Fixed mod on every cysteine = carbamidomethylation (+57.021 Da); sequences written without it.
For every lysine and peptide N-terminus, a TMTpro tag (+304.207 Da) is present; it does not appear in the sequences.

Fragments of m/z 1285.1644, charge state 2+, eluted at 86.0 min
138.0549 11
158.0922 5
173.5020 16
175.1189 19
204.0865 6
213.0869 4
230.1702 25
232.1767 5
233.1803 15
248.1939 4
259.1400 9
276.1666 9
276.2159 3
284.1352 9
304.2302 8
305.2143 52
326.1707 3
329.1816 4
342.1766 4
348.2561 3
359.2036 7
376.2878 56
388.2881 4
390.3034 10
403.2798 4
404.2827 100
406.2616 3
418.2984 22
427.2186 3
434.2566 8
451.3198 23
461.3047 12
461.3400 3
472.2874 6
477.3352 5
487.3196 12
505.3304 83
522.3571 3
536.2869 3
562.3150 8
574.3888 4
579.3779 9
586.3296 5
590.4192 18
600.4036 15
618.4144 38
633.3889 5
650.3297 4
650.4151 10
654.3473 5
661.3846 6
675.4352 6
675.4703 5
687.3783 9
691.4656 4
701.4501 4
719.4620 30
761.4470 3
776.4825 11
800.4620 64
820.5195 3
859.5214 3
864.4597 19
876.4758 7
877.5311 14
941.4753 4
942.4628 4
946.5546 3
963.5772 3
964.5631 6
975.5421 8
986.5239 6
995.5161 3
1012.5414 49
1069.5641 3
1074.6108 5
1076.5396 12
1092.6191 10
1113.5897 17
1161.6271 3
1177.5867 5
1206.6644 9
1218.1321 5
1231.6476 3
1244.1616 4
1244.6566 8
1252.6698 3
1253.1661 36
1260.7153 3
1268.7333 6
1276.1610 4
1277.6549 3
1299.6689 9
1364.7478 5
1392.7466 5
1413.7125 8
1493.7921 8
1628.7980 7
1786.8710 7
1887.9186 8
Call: VTITGTSQNWTPDLTNLM[Oxidation]TR
Confidence: 0.99
Mods: oxidation on M18 | Chemical formula: C104[13C]7H182N28[15N]2O37S | Precursor error: -1.4 ppm | Share of listed intensity explained: 71% | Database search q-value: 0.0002 | Organism: Rattus norvegicus | Neutral mass: 2568.314 Da
Ion assignments:
mz,ion
158.0922,y1-NH3
175.1189,y1
213.0869,PD internal
259.1400,y2-NH3
276.1666,y2
305.2143,intact tag
326.1707,PDL internal
329.1816,LTN internal
359.2036,y3-CH4SO
376.2878,a1
404.2827,b1
427.2186,TPDL internal
472.2874,y4-CH4SO
477.3352,a2
487.3196,b2-H2O
505.3304,b2
536.2869,y4
586.3296,y5-CH4SO
590.4192,a3
600.4036,b3-H2O
618.4144,b3
650.3297,y5
654.3473,PDLTNL internal
687.3783,y6-CH4SO
691.4656,a4
701.4501,b4-H2O
719.4620,b4
776.4825,b5
800.4620,y7-CH4SO
859.5214,b6-H2O
864.4597,y7
877.5311,b6
946.5546,b7-H2O
964.5631,b7
1012.5414,y9-CH4SO
1074.6108,b8-H2O
1076.5396,y9
1092.6191,b8
1113.5897,y10-CH4SO
1177.5867,y10
1206.6644,b9
1253.1661,parent-CH4SO++
1276.1610,parent-H2O++
1299.6689,y11-CH4SO
1364.7478,a10
1392.7466,b10
1413.7125,y12-CH4SO
1493.7921,b11
1628.7980,y14-CH4SO
1786.8710,y16-CH4SO
1887.9186,y17-CH4SO

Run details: Sample organism: Rattus norvegicus. Recorded for this sample: material: whole brain. Enzyme used for proteolysis: trypsin. Mass spectrometer Orbitrap Fusion, fragmentation HCD.